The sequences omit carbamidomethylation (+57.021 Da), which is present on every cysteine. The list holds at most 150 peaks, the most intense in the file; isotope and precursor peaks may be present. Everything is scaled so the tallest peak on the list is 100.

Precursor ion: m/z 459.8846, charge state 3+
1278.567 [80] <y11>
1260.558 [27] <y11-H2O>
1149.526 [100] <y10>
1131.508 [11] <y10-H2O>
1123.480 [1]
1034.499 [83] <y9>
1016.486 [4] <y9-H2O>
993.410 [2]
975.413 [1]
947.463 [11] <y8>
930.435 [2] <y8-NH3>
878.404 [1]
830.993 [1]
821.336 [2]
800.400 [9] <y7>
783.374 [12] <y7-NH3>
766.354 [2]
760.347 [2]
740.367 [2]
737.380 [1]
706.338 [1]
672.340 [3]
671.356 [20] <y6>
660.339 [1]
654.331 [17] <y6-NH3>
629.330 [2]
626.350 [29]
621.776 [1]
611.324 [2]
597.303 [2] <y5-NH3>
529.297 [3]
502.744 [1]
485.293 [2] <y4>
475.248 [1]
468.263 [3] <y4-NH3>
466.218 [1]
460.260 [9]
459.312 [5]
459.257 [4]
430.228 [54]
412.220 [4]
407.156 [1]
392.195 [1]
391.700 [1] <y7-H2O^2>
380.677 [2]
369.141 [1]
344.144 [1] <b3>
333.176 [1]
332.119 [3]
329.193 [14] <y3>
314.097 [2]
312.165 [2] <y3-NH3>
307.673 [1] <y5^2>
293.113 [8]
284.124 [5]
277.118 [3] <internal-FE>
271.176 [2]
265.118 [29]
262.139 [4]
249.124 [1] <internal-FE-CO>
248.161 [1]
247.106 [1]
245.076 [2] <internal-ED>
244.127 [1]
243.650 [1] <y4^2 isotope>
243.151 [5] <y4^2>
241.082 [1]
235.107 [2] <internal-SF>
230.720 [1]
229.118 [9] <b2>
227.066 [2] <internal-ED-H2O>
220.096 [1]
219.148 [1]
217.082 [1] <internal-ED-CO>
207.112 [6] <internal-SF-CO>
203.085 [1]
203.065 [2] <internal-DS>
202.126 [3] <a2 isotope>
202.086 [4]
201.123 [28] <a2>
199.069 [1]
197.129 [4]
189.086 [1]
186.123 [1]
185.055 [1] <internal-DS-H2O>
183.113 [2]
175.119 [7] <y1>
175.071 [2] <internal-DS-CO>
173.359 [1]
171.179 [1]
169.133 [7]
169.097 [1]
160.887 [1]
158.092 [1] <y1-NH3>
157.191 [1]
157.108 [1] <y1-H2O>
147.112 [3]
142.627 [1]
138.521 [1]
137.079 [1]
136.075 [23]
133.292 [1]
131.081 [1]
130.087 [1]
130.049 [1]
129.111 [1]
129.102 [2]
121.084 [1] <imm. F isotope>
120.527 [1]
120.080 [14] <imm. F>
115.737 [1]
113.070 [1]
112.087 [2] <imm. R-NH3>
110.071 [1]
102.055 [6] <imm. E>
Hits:
#1 VEDSFEGERPGR, firm, 99%
Modifications: none
Elemental formula: C57H88N18O22
Calculated monoisotopic mass: 1376.6321 Da
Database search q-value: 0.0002
Measured neutral mass: 1376.632 Da

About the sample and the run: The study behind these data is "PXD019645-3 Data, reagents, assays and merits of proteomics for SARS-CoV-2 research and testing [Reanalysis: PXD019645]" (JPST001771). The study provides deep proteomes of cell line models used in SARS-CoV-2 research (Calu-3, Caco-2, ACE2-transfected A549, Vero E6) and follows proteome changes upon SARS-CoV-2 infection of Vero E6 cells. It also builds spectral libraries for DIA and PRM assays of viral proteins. Recorded for this sample: material: cells. Proteins were subjected to digestion with trypsin. Data acquired on Orbitrap Fusion Lumos.